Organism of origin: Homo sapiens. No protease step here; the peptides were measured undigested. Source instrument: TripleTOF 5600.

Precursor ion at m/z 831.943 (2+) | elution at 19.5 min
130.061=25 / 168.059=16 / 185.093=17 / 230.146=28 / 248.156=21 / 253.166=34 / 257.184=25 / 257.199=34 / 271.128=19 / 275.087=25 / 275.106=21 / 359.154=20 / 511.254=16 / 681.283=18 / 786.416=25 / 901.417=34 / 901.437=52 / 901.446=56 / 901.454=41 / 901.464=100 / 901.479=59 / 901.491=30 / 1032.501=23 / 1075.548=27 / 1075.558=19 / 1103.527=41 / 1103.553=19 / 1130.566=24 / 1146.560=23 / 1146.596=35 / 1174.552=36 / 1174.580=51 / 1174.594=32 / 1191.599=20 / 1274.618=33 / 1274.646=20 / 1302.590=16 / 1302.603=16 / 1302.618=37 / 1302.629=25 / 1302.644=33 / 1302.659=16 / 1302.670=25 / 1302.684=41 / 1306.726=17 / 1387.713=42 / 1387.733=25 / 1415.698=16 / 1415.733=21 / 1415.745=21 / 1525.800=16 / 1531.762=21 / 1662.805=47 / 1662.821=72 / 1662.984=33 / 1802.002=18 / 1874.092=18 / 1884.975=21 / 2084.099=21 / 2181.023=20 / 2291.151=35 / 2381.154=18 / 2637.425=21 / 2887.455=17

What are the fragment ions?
[(248.156, "y2 +TK"), (786.416, "b7"), (901.454, "b8 +D"), (1032.501, "b9 +M"), (1103.527, "b10 +A"), (1174.580, "b11 +A"), (1302.629, "b12 +Q"), (1415.698, "b13 +I"), (230.146, "y2-H2O"), (1103.553, "y11-NH3"), (1531.762, "y14-H2O"), (253.166, "b2-NH3"), (1075.548, "a10"), (1146.560, "a11"), (1274.618, "a12"), (1387.713, "a13")]

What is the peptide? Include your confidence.
LRSWTAADMAAQITK
ID confidence: secure

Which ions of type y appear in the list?
y2.

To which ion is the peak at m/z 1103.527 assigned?
The signal at m/z 1103.527 is annotated b10: the first 10 residues (LRSWTAADMA), charge 1+.

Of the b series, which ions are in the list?
b7, b8, b9, b10, b11, b12 and b13.

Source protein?
HLA class I histocompatibility antigen, A alpha chain (HLA-A, P04439), residues 154 to 168; the same sequence is also encoded elsewhere (other genes: 1).